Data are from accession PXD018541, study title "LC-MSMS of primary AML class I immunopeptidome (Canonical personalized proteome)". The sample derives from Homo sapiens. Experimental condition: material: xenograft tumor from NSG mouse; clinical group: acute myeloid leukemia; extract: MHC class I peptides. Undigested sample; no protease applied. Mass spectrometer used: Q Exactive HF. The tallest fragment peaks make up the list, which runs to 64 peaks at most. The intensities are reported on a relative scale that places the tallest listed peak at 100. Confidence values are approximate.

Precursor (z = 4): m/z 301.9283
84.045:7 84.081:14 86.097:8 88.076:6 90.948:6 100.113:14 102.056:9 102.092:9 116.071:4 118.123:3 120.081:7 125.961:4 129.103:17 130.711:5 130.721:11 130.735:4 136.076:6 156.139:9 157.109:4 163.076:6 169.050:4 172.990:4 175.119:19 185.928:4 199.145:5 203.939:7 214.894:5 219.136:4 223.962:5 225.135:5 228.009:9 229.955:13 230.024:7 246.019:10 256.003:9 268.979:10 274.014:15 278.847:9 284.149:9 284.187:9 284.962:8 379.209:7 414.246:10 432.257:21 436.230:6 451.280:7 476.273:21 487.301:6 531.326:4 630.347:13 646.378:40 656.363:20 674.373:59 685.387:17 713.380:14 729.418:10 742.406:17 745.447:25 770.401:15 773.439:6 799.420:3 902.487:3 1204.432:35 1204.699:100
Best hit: RRYPTVEKR
Estimated probability: 0.99
Precursor mass error: +0.4 ppm
Share of listed intensity explained: 47%
Bonds covered: 6 of 8
From protein: AP-5 complex subunit mu-1 (AP5M1, Q9H0R1)
Measured neutral mass: 1203.684 Da
Residues whose order the peaks leave open: P4-T5
Ions assigned: 175.12 = y1, 432.26 = y3, 531.33 = y4, 157.11 = b2²⁺, 476.27 = b3, 674.37 = b5, 773.44 = b6, 902.49 = b7, 414.25 = y3-H2O, 656.36 = b5-H2O, 646.38 = a5, 745.45 = a6, 1204.70 = p, 84.05 = E-H2O immonium, 84.08 = K-NH3 immonium, 102.06 = E immonium, 136.08 = Y immonium